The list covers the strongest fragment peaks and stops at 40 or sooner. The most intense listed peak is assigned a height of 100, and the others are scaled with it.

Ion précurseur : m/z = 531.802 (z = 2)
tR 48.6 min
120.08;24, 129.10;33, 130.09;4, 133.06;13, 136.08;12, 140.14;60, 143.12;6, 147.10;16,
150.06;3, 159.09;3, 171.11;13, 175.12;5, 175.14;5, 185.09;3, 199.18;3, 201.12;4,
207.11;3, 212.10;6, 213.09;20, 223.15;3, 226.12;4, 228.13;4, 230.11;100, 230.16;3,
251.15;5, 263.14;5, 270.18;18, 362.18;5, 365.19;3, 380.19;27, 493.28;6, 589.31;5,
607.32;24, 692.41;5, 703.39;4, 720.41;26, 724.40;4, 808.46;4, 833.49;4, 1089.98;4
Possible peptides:
1. ELHINLIPN 99%
Bonds covered: 6 of 8
Precursor neutral mass: 1061.589 Da
Stretches of unproven order: E1-H3
Annotation:
120.08;24 "?", 129.10;33 "?", 130.09;4 "?", 133.06;13 "y1", 136.08;12 "?", 140.14;60 "?", 143.12;6 "?", 147.10;16 "?",
150.06;3 "?", 159.09;3 "?", 171.11;13 "?", 175.12;5 "?", 175.14;5 "?", 185.09;3 "?", 199.18;3 "?", 201.12;4 "?",
207.11;3 "?", 212.10;6 "y2-H2O", 213.09;20 "y2-NH3", 223.15;3 "internal LH-CO", 226.12;4 "?", 228.13;4 "internal IN", 230.11;100 "y2", 230.16;3 "?",
251.15;5 "internal LH", 263.14;5 "?", 270.18;18 "?", 362.18;5 "b3-H2O", 365.19;3 "internal HIN", 380.19;27 "b3", 493.28;6 "b4", 589.31;5 "b5-H2O",
607.32;24 "b5", 692.41;5 "a6", 703.39;4 "?", 720.41;26 "b6", 724.40;4 "?", 808.46;4 "?", 833.49;4 "b7", 1089.98;4 "?"

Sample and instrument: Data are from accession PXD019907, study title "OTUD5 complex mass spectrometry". The sample under study is from Homo sapiens. Nuclear extracts of stable Flag-OTUD5 Hep3B cells; anti-Flag M2 bead immunoprecipitation; LC-MS/MS on Q Exactive HF (75 min gradient). Sample conditions: strain: Hep3B; material: nuclear extract; genotype: stable Flag-OTUD5 overexpression; treatment: bait: Flag-OTUD5; medium: DMEM with 10% FBS; extract: anti-Flag M2 immunoprecipitation. The enzyme used for digestion was trypsin. Data were collected with HCD fragmentation on Q Exactive HF.